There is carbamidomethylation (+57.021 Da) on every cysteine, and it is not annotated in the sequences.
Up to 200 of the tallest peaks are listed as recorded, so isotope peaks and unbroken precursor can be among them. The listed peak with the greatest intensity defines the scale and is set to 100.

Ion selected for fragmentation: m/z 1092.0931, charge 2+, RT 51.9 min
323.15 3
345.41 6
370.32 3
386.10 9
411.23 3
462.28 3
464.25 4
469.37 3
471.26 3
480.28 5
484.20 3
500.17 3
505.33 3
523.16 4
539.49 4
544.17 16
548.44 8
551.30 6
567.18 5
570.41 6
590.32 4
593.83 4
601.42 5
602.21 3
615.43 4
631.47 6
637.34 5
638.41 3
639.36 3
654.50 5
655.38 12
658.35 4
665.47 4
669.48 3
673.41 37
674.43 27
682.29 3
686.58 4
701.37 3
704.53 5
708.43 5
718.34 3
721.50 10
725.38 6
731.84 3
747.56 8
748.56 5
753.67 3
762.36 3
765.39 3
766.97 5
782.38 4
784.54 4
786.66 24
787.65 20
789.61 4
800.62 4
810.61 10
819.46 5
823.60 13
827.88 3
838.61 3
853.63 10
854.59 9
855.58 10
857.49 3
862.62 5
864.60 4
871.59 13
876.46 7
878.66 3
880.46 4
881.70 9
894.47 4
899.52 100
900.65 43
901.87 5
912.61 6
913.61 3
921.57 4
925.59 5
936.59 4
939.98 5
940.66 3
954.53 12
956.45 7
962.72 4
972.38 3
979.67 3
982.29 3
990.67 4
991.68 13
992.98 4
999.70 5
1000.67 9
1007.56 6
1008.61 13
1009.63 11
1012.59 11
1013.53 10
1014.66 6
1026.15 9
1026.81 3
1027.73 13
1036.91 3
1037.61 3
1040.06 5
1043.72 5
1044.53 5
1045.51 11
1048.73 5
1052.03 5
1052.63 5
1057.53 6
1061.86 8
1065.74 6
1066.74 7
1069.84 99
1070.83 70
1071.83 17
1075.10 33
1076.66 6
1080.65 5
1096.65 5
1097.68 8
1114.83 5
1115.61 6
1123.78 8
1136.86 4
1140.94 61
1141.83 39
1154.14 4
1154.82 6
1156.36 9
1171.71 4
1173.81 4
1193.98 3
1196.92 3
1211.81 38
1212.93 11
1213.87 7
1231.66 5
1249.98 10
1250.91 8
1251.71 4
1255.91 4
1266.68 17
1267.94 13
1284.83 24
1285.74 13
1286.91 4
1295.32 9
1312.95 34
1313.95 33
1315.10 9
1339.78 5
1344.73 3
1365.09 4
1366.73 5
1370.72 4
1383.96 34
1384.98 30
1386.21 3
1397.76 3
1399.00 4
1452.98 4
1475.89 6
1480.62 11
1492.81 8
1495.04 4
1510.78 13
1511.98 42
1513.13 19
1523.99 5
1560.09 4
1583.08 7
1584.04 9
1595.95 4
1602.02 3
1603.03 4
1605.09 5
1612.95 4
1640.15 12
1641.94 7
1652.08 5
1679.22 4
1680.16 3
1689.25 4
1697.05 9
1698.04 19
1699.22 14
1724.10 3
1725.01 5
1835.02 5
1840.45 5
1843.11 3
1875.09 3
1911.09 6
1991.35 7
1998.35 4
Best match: NATTVNAQATAAGIIIEQAAVR [high, 99%]
Mods: none | Theoretical neutral mass: 2182.1706 Da | Protein: Leucine-binding protein domain-containing protein (ACA1_279470, L8H749) | Location: 520-541
Peak labels: {"345.41": "y3 +AVR", "673.41": "y6 +EQA", "786.66": "y7 +I", "899.52": "y8 +I", "1012.59": "y9 +I", "1069.84": "y10 +G", "1140.94": "y11 +A", "1211.81": "y12 +A", "1312.95": "y13 +T", "1383.96": "y14 +A", "1511.98": "y15 +Q", "1583.08": "y16 +A", "1697.05": "y17 +N", "1998.35": "y20 +TTV", "601.42": "b6", "800.62": "b8 +AQ", "871.59": "b9 +A", "1043.72": "b11 +TA", "1114.83": "b12 +A", "1171.71": "b13 +G", "1284.83": "b14 +I", "1397.76": "b15 +I", "1510.78": "b16 +I", "1640.15": "b17 +E", "881.70": "y8-H2O", "370.32": "b4-H2O", "469.37": "b5-H2O", "654.50": "b7-H2O", "655.38": "b7-NH3", "853.63": "b9-H2O", "954.53": "b10-H2O", "1096.65": "b12-H2O", "1097.68": "b12-NH3", "1266.68": "b14-H2O", "900.65": "y8 13C", "1070.83": "y10 13C", "1141.83": "y11 13C", "1212.93": "y12 13C", "1285.74": "b14 13C", "1313.95": "y13 13C", "1384.98": "y14 13C", "1513.13": "y15 13C"}

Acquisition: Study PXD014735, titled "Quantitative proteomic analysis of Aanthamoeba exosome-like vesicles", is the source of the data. In terms of species, the sample is from Acanthamoeba castellanii. Conditions of this sample: strain: ATCC 30010; material: extracellular vesicles from culture supernatant; medium: PYG medium (proteose peptone yeast extract glucose); extract: exosome-like vesicle protein, trypsin digest, desalted. The proteins were cleaved with trypsin. Spectra were acquired by CID fragmentation; the instrument was LTQ Orbitrap. Low-resolution MS/MS; allow 0.5 m/z on fragment masses.